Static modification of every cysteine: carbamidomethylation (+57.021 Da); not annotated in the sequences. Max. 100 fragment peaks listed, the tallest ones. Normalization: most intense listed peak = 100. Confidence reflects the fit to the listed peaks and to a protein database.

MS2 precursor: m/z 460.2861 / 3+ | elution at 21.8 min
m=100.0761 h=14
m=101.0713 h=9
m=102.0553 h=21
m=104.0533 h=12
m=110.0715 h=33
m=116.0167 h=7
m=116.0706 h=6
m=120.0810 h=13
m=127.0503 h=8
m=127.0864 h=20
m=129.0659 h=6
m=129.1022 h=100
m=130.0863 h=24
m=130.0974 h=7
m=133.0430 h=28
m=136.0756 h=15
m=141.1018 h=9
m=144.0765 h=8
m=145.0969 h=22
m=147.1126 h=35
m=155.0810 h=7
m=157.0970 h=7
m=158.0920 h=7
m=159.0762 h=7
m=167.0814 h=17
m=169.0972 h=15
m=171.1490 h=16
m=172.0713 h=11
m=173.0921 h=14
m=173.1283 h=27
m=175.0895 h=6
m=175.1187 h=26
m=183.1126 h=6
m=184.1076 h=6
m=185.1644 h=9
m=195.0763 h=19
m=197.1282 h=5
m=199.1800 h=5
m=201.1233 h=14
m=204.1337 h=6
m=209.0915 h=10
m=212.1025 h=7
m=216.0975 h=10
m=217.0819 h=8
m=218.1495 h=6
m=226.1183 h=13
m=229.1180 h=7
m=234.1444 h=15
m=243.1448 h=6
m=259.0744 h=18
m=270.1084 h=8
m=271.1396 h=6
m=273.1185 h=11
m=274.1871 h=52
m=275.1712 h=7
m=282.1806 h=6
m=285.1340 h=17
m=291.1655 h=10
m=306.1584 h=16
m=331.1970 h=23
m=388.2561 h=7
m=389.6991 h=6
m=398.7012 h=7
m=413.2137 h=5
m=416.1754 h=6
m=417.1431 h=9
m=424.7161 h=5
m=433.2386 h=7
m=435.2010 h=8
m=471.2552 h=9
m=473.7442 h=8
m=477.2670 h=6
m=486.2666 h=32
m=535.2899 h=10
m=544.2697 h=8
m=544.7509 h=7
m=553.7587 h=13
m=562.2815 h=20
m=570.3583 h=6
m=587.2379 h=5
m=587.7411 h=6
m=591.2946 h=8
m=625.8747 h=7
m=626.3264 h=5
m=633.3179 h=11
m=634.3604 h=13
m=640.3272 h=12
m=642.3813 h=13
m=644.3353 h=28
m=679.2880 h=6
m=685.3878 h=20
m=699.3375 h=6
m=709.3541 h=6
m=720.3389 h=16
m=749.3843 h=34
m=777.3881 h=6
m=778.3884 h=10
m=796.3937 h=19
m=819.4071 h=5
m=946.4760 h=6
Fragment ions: y1-H2O at 129.1022, y1 at 147.1126, y1-NH3 at 130.0863, y3 at 331.1970, y2 at 234.1444, y6 at 642.3813, imm Q at 101.0713, y12++ at 625.8747, y3-H2O++ at 157.0970, b4-NH3++ at 197.1282
Possible sequences:
- KPALAQKPTIPSK, good, 90%
PTMs: none; Chemical formula: C63H111N17O17; Calculated mass: 1377.8344 Da; Backbone bonds with an ion: 5 of 12; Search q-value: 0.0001; Observed mass: 1377.836 Da; Order taken from the database: P2-K7, P8-I10
Likely interfering peptide: FHMGNCAENTAK, 3+, precursor 460.53. Ions: y2 at 218.1495, b2 at 285.1340, b3 at 416.1754, y4 at 433.2386, y5 at 562.2815, b5 at 587.2379, y6 at 633.3179

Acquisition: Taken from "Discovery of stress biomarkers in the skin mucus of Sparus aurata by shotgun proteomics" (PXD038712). Species of origin: Sparus aurata. Recorded for this sample: material: skin mucus; treatment: hypoxia. Digested with trypsin. Source instrument: Q Exactive.